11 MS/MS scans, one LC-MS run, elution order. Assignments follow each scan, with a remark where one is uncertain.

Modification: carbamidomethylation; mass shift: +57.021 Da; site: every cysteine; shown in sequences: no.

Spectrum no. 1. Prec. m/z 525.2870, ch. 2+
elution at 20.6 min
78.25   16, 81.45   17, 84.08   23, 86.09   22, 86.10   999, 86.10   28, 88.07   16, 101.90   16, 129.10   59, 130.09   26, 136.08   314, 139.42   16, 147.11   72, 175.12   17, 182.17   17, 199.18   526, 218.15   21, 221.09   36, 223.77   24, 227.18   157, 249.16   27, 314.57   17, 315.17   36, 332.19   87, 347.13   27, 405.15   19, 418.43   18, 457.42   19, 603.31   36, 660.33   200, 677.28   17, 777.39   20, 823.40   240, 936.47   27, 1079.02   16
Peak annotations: y1 +K at 147.11; y2 +A at 218.15; y3 +N at 332.19; y6 +GS(+27.99)V at 603.31; y7 +G at 660.33; y8 +Y at 823.40; y9 +L at 936.47; b2 +IL at 227.18; y1-18 at 129.10; y1-17 at 130.09; y3-17 at 315.17; a2 at 199.18; internal-YG at 221.09; Imm-K-17 at 84.08; Imm-L/I at 86.10; Imm-Y at 136.08
Peptide call: ILYGGS(+27.99)VNAK
Confidence: 85%
Runners-up: something else, 15%
Modified residues: formylation on S6
Backbone bonds with an ion: 7 of 9
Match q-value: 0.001
Order not fixed by the main ion series: G5-V7

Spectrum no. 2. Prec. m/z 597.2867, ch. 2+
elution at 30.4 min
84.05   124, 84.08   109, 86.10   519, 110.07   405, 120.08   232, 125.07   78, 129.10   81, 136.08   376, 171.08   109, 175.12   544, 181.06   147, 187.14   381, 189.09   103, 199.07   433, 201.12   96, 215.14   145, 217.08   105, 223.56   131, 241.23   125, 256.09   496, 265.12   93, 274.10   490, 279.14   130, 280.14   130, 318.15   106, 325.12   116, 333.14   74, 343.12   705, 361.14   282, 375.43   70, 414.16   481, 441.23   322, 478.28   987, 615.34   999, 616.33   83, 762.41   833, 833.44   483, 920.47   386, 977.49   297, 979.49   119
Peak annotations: y1 +R at 175.12; y4 +GFV at 478.28; y5 +H at 615.34; y6 +F at 762.41; y7 +A at 833.44; y8 +S at 920.47; y9 +G at 977.49; b2 +(+27.99)-ST at 217.08; b3 +G at 274.10; b4 +S at 361.14; b2-18 at 199.07; b3-18 at 256.09; b4-18 at 343.12; b5-18 at 414.16; a2 at 189.09; a4 at 333.14; Imm-H at 110.07; Imm-F at 120.08
Peptide call: (+27.99)-STGSAFHGFVR
Confidence: 90%
Modified residues: formylation on the N-terminus
Backbone bonds with an ion: 7 of 10
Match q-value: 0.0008
Order not fixed by the main ion series: S1-T2, G8-V10

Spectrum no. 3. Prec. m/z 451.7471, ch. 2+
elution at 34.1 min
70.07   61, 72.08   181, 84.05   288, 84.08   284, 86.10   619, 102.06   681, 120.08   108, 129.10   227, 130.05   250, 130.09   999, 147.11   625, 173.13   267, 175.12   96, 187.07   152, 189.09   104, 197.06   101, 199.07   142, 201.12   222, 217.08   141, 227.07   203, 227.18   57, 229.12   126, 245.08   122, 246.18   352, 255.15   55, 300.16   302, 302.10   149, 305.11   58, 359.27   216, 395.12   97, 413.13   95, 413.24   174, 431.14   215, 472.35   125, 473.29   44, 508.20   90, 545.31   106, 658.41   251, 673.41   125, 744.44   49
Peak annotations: y1 +K at 147.11; y2 +V at 246.18; y3 +L at 359.27; y4 +I at 472.35; y6 +GE at 658.41; b2 +(+27.99)-SE at 245.08; b3 +G at 302.10; b4 +E at 431.14; y1-18 at 129.10; y1-17 at 130.09; b2-18 at 227.07; b4-18 at 413.13; a2 at 217.08; internal-EG at 187.07; internal-IL at 227.18; internal-GEI at 300.16; internal-GEIL at 413.24; Imm-V at 72.08; Imm-E-18 at 84.05; Imm-K-17 at 84.08; Imm-L/I at 86.10; Imm-E at 102.06
Peptide call: (+27.99)-SEGEILVK
Confidence: 90%
Modified residues: formylation on the N-terminus
Backbone bonds with an ion: 6 of 7
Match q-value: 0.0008
Order not fixed by the main ion series: S1-E2

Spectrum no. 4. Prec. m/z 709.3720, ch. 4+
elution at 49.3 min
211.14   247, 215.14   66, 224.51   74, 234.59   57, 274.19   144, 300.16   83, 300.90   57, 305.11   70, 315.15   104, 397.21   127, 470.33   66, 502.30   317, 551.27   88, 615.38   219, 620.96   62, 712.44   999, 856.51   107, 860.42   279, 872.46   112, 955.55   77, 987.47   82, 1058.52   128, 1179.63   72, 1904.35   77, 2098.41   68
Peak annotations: y2 +VR at 274.19; y4 +VE at 502.30; y5 +I at 615.38; y6 +P at 712.44; y7 +C at 872.46; y8 +D at 987.47; y9 +A at 1058.52; b2 +WQ at 315.15; b4 +VH at 551.27; internal-PL at 211.14; internal-LAD at 300.16; internal-PLAD at 397.21
Peptide call: WQVHIQM(+15.99)EKPTAVPLADCPIVEVR isolated at M+2
Confidence: 85%
Runners-up: something else, 15%
Modified residues: oxidation on M7
Backbone bonds with an ion: 9 of 23
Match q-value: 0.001
Order not fixed by the main ion series: W1-Q2, V3-H4, I5-L15, V21-E22, V23-R24

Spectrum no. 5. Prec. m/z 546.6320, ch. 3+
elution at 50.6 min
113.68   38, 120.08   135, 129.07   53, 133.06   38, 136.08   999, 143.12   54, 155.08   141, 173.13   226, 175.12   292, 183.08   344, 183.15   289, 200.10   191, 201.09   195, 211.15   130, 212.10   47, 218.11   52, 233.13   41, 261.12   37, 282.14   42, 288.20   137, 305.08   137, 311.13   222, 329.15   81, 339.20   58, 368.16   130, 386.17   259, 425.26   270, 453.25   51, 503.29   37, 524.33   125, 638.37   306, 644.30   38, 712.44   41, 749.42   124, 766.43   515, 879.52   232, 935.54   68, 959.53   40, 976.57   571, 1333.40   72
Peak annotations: y1 +R at 175.12; y2 +I at 288.20; y3 +H at 425.26; y4 +V at 524.33; y5 +N at 638.37; y6 +Q at 766.43; y7 +L at 879.52; y8 +P at 976.57; b2 +(+27.99)-AT at 201.09; b3 +Q at 329.15; b4 +G at 386.17; b2-18 at 183.08; b3-18 at 311.13; b4-18 at 368.16; b6-18 at 644.30; internal-PL-28 at 183.15; internal-PL at 211.15; internal-PLQ at 339.20; internal-PLQN at 453.25; Imm-Y at 136.08
Peptide call: (+27.99)-ATQGIYPLQNVHIR
Confidence: 85%
Runners-up: something else, 15%
Modified residues: formylation on the N-terminus
Backbone bonds with an ion: 11 of 13
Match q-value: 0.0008
Order not fixed by the main ion series: A1-T2, I5-Y6

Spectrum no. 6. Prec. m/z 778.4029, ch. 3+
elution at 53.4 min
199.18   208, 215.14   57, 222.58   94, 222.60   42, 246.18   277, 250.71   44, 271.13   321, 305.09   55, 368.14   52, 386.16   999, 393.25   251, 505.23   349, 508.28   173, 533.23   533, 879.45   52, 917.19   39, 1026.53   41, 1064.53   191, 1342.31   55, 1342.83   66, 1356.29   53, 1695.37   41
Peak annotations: y2 +VK at 246.18; y3 +F at 393.25; y7 at 879.45; y9 +GQ at 1064.53; a2 at 199.18; internal-EDLF at 505.23
Peptide call: IINDEKAELEIGQEEDLFVK isolated at M+1
Confidence: 75%
Runners-up: IIN(+0.98)DEKAELEIGQEEDLFVK, 15%

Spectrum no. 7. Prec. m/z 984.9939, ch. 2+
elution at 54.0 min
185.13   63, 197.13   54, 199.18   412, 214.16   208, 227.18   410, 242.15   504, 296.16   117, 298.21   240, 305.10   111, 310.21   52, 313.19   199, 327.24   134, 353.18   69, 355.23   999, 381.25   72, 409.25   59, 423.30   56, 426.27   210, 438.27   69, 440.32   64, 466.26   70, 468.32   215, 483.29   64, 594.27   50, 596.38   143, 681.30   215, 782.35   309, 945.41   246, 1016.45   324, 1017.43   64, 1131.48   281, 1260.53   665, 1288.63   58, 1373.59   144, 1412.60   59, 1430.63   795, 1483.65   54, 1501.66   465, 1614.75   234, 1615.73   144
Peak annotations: y6 at 594.27; y7 +S at 681.30; y8 +T at 782.35; y9 +Y at 945.41; y10 +A at 1016.45; y11 +D at 1131.48; y12 +E at 1260.53; y13 +I at 1373.59; y14 +G at 1430.63; y15 +A at 1501.66; y16 +L at 1614.75; b2 +LL at 227.18; b3 +Q at 355.23; b4 +L at 468.32; b6 +AG at 596.38; y15-18 at 1483.65; a2 at 199.18; a3 at 327.24; a4 at 440.32; internal-LA at 185.13; internal-LQ-28 at 214.16; internal-LQ at 242.15; internal-QLA at 313.19; internal-LQLA at 426.27
Peptide call: LLQLAGIEDAYTSS(+27.99)SGSTK
Confidence: 25%
Runners-up: LLQLAGIEDAYTSSSGS(+27.99)TK, 25%; LLQLAGIEDAYTSSS(+27.99)GSTK, 25%; LLQLAGIEDAYTSSSGST(+27.99)K, 5%; something else, 20%

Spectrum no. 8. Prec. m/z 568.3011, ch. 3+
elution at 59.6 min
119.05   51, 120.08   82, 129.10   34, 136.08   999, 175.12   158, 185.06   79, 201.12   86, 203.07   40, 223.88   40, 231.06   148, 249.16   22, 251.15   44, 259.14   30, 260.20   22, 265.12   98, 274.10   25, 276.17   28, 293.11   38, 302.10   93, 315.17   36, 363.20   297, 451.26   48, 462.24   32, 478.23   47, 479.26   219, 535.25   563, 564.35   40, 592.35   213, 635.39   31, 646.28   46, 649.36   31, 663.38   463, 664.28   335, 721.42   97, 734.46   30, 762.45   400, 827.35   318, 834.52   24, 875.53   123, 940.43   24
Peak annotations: y1 +R at 175.12; y2 +T at 276.17; y3 +S at 363.20; y4 +D at 478.23; y5 +G at 535.25; y6 +E at 664.28; y7 +Y at 827.35; y8 +I at 940.43; b4 at 479.26; b5 +L at 592.35; b6 +A at 663.38; b7 +V at 762.45; b8 +I at 875.53; y2-17 at 259.14; y6-18 at 646.28; a2 at 201.12; a4 at 451.26; a5 at 564.35; a6 at 635.39; a7 at 734.46; internal-DS-18 at 185.06; internal-DS at 203.07; internal-LH at 251.15; internal-YE-28 at 265.12; internal-YE at 293.11; internal-EGD at 302.10; Imm-Y at 136.08
Peptide call: DILHLAVIYEGDSTR isolated at M+1
Confidence: 99%
Modified residues: none
Backbone bonds with an ion: 11 of 14
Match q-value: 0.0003
Order not fixed by the main ion series: D1-H4

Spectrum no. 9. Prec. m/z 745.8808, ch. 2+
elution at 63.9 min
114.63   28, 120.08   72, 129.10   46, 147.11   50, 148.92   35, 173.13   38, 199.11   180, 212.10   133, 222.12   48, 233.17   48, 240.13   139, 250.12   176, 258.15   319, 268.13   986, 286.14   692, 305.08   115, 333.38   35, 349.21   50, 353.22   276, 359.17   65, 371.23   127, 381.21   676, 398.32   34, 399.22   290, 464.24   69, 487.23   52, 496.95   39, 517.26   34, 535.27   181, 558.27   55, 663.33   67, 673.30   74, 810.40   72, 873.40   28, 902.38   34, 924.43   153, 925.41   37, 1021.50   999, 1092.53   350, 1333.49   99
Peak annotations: y1 +K at 147.11; y3 +TT at 349.21; y4 +D at 464.24; y5 +A at 535.27; y6 +Q at 663.33; y7 +F at 810.40; y8 +N at 924.43; y9 +P at 1021.50; y10 +A at 1092.53; b2 +(+27.99)-LG at 199.11; b3 +S at 286.14; b4 +I at 399.22; y1-18 at 129.10; b3-18 at 268.13; b4-18 at 381.21; a3 at 258.15; a4 at 371.23; internal-PN at 212.10; internal-PNF at 359.17; internal-PNFQ at 487.23; internal-PNFQA at 558.27; internal-PNFQAD at 673.30; Imm-F at 120.08
Peptide call: (+27.99)-LGSIAPNFQADTTK
Confidence: 90%
Modified residues: formylation on the N-terminus
Backbone bonds with an ion: 11 of 13
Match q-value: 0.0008
Order not fixed by the main ion series: L1-G2

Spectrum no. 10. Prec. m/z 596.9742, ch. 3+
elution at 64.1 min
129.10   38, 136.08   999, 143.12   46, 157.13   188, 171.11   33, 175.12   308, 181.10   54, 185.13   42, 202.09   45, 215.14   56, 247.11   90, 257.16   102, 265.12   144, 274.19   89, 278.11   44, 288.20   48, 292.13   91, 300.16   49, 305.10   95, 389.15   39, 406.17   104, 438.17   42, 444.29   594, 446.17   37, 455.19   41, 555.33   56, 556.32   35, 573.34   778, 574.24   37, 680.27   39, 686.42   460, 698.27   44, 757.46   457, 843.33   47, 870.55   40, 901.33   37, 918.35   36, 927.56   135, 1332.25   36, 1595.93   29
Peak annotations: y1 +R at 175.12; y2 +V at 274.19; y4 +GL at 444.29; y5 +E at 573.34; y6 +I at 686.42; y7 +A at 757.46; y8 +L at 870.55; y9 +G at 927.56; b5 at 698.27; b7 +YG at 918.35; y2-17 at 257.16; y5-18 at 555.33; b3-18 at 438.17; b5-18 at 680.27; b6-18 at 843.33; b7-17 at 901.33; a2 at 265.12; internal-GL-28 at 143.12; internal-LA-28 at 157.13; internal-GL at 171.11; internal-LA at 185.13; internal-NY at 278.11; internal-YQ at 292.13; internal-IEG at 300.16; internal-YQN at 406.17; internal-YYQ at 455.19; Imm-Y at 136.08
Peptide call: EYYQNYGLAIEGLVR isolated at M+1
Confidence: 99%
Modified residues: none
Backbone bonds with an ion: 9 of 14
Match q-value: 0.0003
Order not fixed by the main ion series: E1-N5, G12-L13

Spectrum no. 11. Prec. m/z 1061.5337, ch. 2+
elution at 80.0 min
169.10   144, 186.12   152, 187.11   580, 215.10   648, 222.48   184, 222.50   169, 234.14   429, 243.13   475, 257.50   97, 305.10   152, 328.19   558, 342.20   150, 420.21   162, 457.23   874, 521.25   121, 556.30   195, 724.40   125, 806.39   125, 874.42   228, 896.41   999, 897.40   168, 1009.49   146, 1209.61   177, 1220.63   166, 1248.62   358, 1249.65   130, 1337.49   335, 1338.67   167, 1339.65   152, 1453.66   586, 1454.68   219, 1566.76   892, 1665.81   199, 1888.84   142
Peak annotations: no assignments
Peptide call: unassigned

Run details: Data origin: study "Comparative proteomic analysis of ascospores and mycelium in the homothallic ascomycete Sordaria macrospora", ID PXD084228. Taxonomy: Sordaria macrospora. Mycelium (liquid SWG, 4 days) or ascospores (solid SWG, 9-12 days) ground in liquid nitrogen, lysed; 12% SDS-PAGE lanes cut into 6 slices, in-gel digestion, C18 STAGE tips; nanoLC C18 on Q Exactive HF, data-dependent top-10 HCD. Digestion protease: trypsin. Data were collected with HCD fragmentation on Q Exactive HF.